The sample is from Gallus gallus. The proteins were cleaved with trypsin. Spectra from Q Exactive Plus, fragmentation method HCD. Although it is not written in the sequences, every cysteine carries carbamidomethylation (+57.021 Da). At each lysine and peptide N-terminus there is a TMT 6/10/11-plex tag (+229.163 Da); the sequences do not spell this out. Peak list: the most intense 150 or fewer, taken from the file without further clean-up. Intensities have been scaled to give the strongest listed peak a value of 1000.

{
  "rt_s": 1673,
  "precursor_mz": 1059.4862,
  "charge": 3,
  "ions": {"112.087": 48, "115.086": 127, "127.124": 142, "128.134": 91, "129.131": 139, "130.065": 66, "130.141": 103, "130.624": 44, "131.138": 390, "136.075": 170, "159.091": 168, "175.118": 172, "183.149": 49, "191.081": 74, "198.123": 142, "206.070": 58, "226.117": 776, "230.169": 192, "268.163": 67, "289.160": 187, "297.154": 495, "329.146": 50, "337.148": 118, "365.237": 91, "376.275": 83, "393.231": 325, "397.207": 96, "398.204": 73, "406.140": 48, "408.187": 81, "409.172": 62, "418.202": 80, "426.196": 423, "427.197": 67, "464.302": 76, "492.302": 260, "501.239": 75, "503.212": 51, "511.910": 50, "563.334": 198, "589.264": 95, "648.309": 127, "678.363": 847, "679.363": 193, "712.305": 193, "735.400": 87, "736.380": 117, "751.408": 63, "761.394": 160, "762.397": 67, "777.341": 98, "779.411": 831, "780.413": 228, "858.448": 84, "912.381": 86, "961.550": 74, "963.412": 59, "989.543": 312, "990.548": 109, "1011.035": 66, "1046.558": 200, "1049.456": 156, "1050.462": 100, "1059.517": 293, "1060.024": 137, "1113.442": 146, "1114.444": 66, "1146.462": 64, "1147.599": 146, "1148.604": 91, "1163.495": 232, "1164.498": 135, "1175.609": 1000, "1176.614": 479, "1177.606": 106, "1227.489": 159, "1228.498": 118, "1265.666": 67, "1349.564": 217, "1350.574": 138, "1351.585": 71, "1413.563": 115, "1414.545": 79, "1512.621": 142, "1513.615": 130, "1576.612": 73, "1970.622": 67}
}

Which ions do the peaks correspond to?
112.087: R-NH3 immonium
127.124: reporter
128.134: reporter
129.131: reporter
130.141: reporter
131.138: reporter
136.075: Y immonium
159.091: W immonium
175.118: y1
198.123: internal PQ-CO
226.117: internal PQ
230.169: cleaved tag
268.163: internal PLG
289.160: y2
297.154: internal PQA
329.146: internal QAE
365.237: a1
393.231: b1
397.207: internal PLGE
418.202: y3
426.196: internal EPQA
427.197: internal EPQA iso1
464.302: a2
492.302: b2
501.239: y4-CH4SO
563.334: b3
648.309: y5-CH4SO
678.363: b4
679.363: b4 iso1
712.305: y5
751.408: a5
761.394: b5-H2O
762.397: b5-H2O iso1
779.411: b5
780.413: b5 iso1
858.448: b6-H2O
912.381: y7
961.550: a7
989.543: b7
990.548: b7 iso1
1046.558: b8
1049.456: y9-CH4SO
1050.462: y9-CH4SO iso1
1113.442: y9
1114.444: y9 iso1
1163.495: y10-CH4SO
1164.498: y10-CH4SO iso1
1175.609: b9
1176.614: b9 iso1
1227.489: y10
1228.498: y10 iso1
1413.563: y11

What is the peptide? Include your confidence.
YVADTPLGEPQAEYWNSNAEFM(+15.99)ENR
Confidence: secure, 99%

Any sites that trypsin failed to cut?
No.

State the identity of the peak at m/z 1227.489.
mz=1227.489; ion=y10; description=the last 10 residues (NSNAEFMENR), charge 1+

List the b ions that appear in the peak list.
b1, b2, b3, b4, b5, b7, b8 and b9.

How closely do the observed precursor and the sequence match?
The theoretical value, m/z 1059.4871, yields a relative error of -0.9 ppm.